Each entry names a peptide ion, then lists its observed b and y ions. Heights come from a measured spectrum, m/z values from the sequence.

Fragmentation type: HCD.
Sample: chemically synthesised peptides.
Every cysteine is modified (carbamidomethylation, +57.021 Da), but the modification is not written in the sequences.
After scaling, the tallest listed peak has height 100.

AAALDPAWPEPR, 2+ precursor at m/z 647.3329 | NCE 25
m/z=852.436, I=100 (y7+)
m/z=967.463, I=43 (y8+)
m/z=498.267, I=37 (y4+)
m/z=442.230, I=32 (b5+)
m/z=214.119, I=31 (b3+)
m/z=426.722, I=20 (y7++)
m/z=796.399, I=18 (b8+)
m/z=327.203, I=12 (b4+)
m/z=684.346, I=10 (y5+)
m/z=272.172, I=9 (y2+)
m/z=1080.547, I=9 (y9+)
m/z=143.081, I=7 (b2+)
m/z=576.296, I=6 (y10++)
m/z=484.235, I=5 (y8++)
m/z=610.320, I=5 (b7+)
m/z=755.383, I=4 (y6+)
m/z=1151.584, I=4 (y10+)
m/z=540.777, I=2 (y9++)
m/z=611.814, I=2 (y11++)
m/z=1022.494, I=2 (b10+)
m/z=539.282, I=1 (b6+)

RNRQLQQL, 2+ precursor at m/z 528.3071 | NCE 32
m/z=462.760, I=100 (b7++)
m/z=398.730, I=98 (b6++)
m/z=260.160, I=52 (y2+)
m/z=899.506, I=52 (y7+)
m/z=427.252, I=39 (b3+)
m/z=278.159, I=36 (b4++)
m/z=132.102, I=34 (y1+)
m/z=334.701, I=30 (b5++)
m/z=388.219, I=20 (y3+)
m/z=555.311, I=18 (b4+)
m/z=785.463, I=18 (y6+)
m/z=271.151, I=16 (b2+)
m/z=668.395, I=14 (b5+)
m/z=796.454, I=11 (b6+)

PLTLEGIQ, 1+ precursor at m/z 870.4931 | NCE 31
m/z=312.192, I=100 (b3+)
m/z=611.340, I=76 (b6+)
m/z=554.318, I=61 (b5+)
m/z=211.144, I=46 (b2+)
m/z=425.276, I=36 (b4+)
m/z=147.076, I=21 (y1+)

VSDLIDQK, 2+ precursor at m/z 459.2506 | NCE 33
m/z=818.425, I=100 (y7+)
m/z=390.198, I=77 (y3+)
m/z=275.171, I=58 (y2+)
m/z=731.393, I=50 (y6+)
m/z=147.113, I=41 (y1+)
m/z=503.282, I=36 (y4+)
m/z=616.366, I=31 (y5+)
m/z=302.135, I=26 (b3+)
m/z=187.108, I=25 (b2+)
m/z=415.219, I=4 (b4+)

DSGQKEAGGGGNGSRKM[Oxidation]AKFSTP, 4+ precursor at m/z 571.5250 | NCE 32
m/z=116.071, I=100 (y1+)
m/z=694.345, I=44 (y21+++)
m/z=203.066, I=39 (b2+)
m/z=723.355, I=33 (y22+++)
m/z=727.364, I=31 (y14++)
m/z=784.386, I=27 (y16++)
m/z=670.343, I=26 (y12++)
m/z=698.854, I=23 (y13++)
m/z=755.875, I=21 (y15++)
m/z=645.284, I=20 (b6+)
m/z=613.322, I=19 (y11++)
m/z=632.651, I=18 (y19+++)
m/z=716.321, I=17 (b7+)
m/z=504.253, I=16 (y15+++)
m/z=523.260, I=11 (y16+++)
m/z=819.904, I=10 (y17++)
m/z=773.342, I=9 (b8+)
m/z=217.118, I=8 (y2+)
m/z=485.245, I=7 (y14+++)
m/z=884.426, I=7 (y18++)
m/z=323.146, I=6 (b6++)
m/z=388.146, I=6 (b4+)
m/z=830.364, I=6 (b9+)
m/z=358.664, I=5 (b7++)
m/z=447.231, I=5 (y12+++)
m/z=689.661, I=5 (b21+++)
m/z=466.238, I=4 (y13+++)
m/z=584.811, I=4 (y10++)
m/z=675.337, I=4 (y20+++)
m/z=451.219, I=3 (y4+)
m/z=516.241, I=3 (b5+)
m/z=387.175, I=2 (b8++)
m/z=444.196, I=2 (b10++)

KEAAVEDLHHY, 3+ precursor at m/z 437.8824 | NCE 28
m/z=684.310, I=100 (y5+)
m/z=813.353, I=92 (y6+)
m/z=400.219, I=89 (b4+)
m/z=499.287, I=83 (b5+)
m/z=456.199, I=79 (y3+)
m/z=285.145, I=75 (y4++)
m/z=319.140, I=74 (y2+)
m/z=743.357, I=45 (b7+)
m/z=569.283, I=38 (y4+)
m/z=342.659, I=29 (y5++)
m/z=182.081, I=27 (y1+)
m/z=456.714, I=27 (y7++)
m/z=527.751, I=27 (y9++)
m/z=407.180, I=24 (y6++)
m/z=912.421, I=19 (y7+)
m/z=258.145, I=18 (b2+)
m/z=329.182, I=18 (b3+)
m/z=592.273, I=18 (y10++)
m/z=492.233, I=16 (y8++)
m/z=993.500, I=16 (b9+)
m/z=983.458, I=14 (y8+)
m/z=628.330, I=12 (b6+)
m/z=565.783, I=10 (b10++)
m/z=228.603, I=9 (y3++)
m/z=856.441, I=6 (b8+)
m/z=314.669, I=5 (b6++)
m/z=497.254, I=4 (b9++)
m/z=372.182, I=2 (b7++)

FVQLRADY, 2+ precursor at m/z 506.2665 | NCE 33
m/z=765.389, I=100 (y6+)
m/z=182.081, I=27 (y1+)
m/z=637.330, I=26 (y5+)
m/z=864.457, I=18 (y7+)
m/z=830.452, I=12 (b7+)
m/z=247.144, I=11 (b2+)
m/z=524.246, I=8 (y4+)
m/z=375.203, I=4 (b3+)
m/z=297.108, I=2 (y2+)
m/z=644.388, I=1 (b5+)

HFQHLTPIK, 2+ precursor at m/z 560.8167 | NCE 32
m/z=357.250, I=100 (y3+)
m/z=285.135, I=63 (b2+)
m/z=147.113, I=53 (y1+)
m/z=431.222, I=43 (b7++)
m/z=764.384, I=43 (b6+)
m/z=382.696, I=38 (b6++)
m/z=983.567, I=38 (y8+)
m/z=836.499, I=33 (y7+)
m/z=458.297, I=30 (y4+)
m/z=550.252, I=30 (b4+)
m/z=663.336, I=28 (b5+)
m/z=708.440, I=23 (y6+)
m/z=413.193, I=20 (b3+)
m/z=260.197, I=15 (y2+)
m/z=974.521, I=15 (b8+)
m/z=492.287, I=13 (y8++)
m/z=571.381, I=10 (y5+)
m/z=487.764, I=8 (b8++)
m/z=275.630, I=7 (b4++)
m/z=332.172, I=6 (b5++)
m/z=354.724, I=3 (y6++)
m/z=861.437, I=2 (b7+)

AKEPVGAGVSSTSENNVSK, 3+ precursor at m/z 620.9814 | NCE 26
m/z=777.374, I=100 (y7+)
m/z=710.383, I=74 (b8+)
m/z=1052.485, I=73 (y10+)
m/z=965.453, I=72 (y9+)
m/z=878.421, I=64 (y8+)
m/z=809.452, I=50 (b9+)
m/z=690.342, I=41 (y6+)
m/z=448.745, I=33 (b10++)
m/z=234.145, I=32 (y2+)
m/z=200.139, I=24 (b2+)
m/z=561.299, I=24 (y5+)
m/z=439.714, I=23 (y8++)
m/z=329.182, I=21 (b3+)
m/z=405.229, I=21 (b9++)
m/z=526.746, I=21 (y10++)
m/z=896.484, I=21 (b10+)
m/z=653.362, I=20 (b7+)
m/z=483.230, I=16 (y9++)
m/z=525.303, I=16 (b5+)
m/z=355.695, I=15 (b8++)
m/z=766.881, I=15 (y16++)
m/z=542.785, I=11 (b12++)
m/z=814.400, I=11 (b17++)
m/z=604.791, I=10 (y12++)
m/z=668.821, I=10 (y14++)
m/z=147.113, I=9 (y1+)
m/z=389.190, I=9 (y7++)
m/z=831.402, I=9 (y17++)
m/z=983.516, I=9 (b11+)
m/z=426.235, I=8 (b4+)
m/z=492.261, I=8 (b11++)
m/z=582.325, I=8 (b6+)
m/z=447.256, I=7 (y4+)
m/z=764.866, I=7 (b16++)
m/z=576.281, I=6 (y11++)
m/z=333.213, I=5 (y3+)
m/z=586.301, I=5 (b13++)
m/z=1208.575, I=3 (y12+)
m/z=650.823, I=2 (b14++)
m/z=1084.563, I=2 (b12+)
m/z=327.184, I=1 (b7++)

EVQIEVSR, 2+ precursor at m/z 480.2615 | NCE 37
m/z=490.262, I=100 (y4+)
m/z=603.346, I=87 (y5+)
m/z=731.405, I=60 (y6+)
m/z=175.119, I=41 (y1+)
m/z=361.219, I=41 (y3+)
m/z=262.151, I=36 (y2+)
m/z=229.118, I=10 (b2+)

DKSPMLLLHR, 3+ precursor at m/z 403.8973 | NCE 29
m/z=425.262, I=100 (y3+)
m/z=538.346, I=86 (y4+)
m/z=312.178, I=47 (y2+)
m/z=651.430, I=47 (y5+)
m/z=175.119, I=36 (y1+)
m/z=559.254, I=30 (b5+)
m/z=672.339, I=20 (b6+)
m/z=440.265, I=17 (y7++)
m/z=782.471, I=16 (y6+)
m/z=428.214, I=15 (b4+)
m/z=244.129, I=12 (b2+)
m/z=483.781, I=11 (y8++)
m/z=269.677, I=10 (y4++)
m/z=331.161, I=9 (b3+)
m/z=213.135, I=6 (y3++)
m/z=785.423, I=5 (b7+)
m/z=156.593, I=4 (y2++)
m/z=391.739, I=4 (y6++)
m/z=166.084, I=2 (b3++)
m/z=326.219, I=2 (y5++)
m/z=879.523, I=1 (y7+)

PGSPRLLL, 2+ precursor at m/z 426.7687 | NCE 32
m/z=755.477, I=100 (y7+)
m/z=611.424, I=28 (y5+)
m/z=698.456, I=24 (y6+)
m/z=155.081, I=20 (b2+)
m/z=132.102, I=11 (y1+)
m/z=242.114, I=7 (b3+)
m/z=721.436, I=6 (b7+)
m/z=361.221, I=5 (b7++)
m/z=608.352, I=5 (b6+)
m/z=248.137, I=3 (b5++)
m/z=304.679, I=3 (b6++)
m/z=495.267, I=3 (b5+)
m/z=245.186, I=2 (y2+)
m/z=514.371, I=2 (y4+)

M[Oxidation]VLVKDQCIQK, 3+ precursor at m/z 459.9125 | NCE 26
m/z=566.313, I=100 (y9++)
m/z=460.237, I=70 (y7++)
m/z=509.771, I=52 (y8++)
m/z=615.847, I=20 (y10++)
m/z=791.372, I=15 (y6+)
m/z=247.111, I=14 (b2+)
m/z=147.113, I=12 (y1+)
m/z=919.467, I=12 (y7+)
m/z=360.195, I=9 (b3+)
m/z=548.286, I=8 (y4+)
m/z=459.264, I=7 (b4+)
m/z=676.345, I=6 (y5+)
m/z=275.171, I=4 (y2+)
m/z=388.255, I=3 (y3+)
m/z=495.741, I=2 (b8++)
m/z=396.189, I=1 (y6++)
m/z=1018.535, I=1 (y8+)